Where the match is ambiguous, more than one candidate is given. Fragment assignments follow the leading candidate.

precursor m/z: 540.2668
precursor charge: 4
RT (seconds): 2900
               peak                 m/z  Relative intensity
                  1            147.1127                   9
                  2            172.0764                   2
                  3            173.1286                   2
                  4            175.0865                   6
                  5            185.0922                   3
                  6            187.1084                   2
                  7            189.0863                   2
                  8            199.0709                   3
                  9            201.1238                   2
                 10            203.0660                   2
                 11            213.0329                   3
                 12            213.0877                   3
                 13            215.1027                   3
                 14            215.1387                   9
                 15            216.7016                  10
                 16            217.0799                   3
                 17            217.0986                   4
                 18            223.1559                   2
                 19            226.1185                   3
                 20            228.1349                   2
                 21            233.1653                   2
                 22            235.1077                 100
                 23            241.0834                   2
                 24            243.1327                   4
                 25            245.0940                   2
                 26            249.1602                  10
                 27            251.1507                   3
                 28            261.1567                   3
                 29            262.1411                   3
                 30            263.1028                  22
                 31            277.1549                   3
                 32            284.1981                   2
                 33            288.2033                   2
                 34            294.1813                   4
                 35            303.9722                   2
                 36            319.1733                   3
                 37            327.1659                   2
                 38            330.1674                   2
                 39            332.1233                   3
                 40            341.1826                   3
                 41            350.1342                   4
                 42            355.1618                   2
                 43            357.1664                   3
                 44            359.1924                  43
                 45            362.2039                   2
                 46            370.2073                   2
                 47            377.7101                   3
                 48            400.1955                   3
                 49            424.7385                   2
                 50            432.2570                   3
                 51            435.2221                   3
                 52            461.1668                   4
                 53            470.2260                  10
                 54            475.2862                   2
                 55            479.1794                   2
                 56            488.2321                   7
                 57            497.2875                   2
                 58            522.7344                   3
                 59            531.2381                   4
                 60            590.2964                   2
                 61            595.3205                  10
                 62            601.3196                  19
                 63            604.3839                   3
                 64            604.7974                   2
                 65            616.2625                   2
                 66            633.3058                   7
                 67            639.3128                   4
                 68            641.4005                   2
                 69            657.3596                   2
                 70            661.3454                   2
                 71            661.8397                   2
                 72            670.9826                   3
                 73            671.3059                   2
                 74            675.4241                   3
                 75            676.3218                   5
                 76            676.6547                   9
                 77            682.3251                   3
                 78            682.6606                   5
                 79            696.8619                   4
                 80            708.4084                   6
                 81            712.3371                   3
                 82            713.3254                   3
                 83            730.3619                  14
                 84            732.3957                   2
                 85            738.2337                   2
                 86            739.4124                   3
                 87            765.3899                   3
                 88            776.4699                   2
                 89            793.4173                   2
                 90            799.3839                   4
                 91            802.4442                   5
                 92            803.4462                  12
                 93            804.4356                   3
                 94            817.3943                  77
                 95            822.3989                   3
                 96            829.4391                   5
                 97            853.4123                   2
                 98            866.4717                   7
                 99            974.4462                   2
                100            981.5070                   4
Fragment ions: 147.11: y1, 261.16: y2, 362.20: y3, 475.29: y4, 604.80: y10^2, 661.35: y11^2, 696.86: y12^2, 765.39: y13^2, 639.31: y16^3, 682.33: y17^3, 243.13: b2, 633.31: b16^3, 671.31: b17^3, 215.14: a2, 682.66: y17^3 M+1
Hits: {"LEEEQHALFARDEDLTNK": "strong"}
Calculated monoisotopic mass: 2157.0338 Da; Error: +2.0 ppm; Share of listed intensity explained: 10%; Backbone bonds with an ion: 10 of 17; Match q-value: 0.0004; Protein: IKBKB interacting protein (IKBIP, A0AAA9RXF3); Species: Bos taurus
Probable co-eluting peptide: DFSELEPDK (2+, m/z 540.25): 262.14: y2, 263.10: b2, 350.13: b3, 359.19: y3, 479.18: b4, 488.23: y4, 601.32: y5, 730.36: y6, 817.39: y7

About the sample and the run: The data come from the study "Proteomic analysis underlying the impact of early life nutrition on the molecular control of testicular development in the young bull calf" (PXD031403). Biological source: Bos taurus. Recorded for this sample: material: testes parenchyma. Peptides were generated by digestion with trypsin. Acquired on Q Exactive with HCD.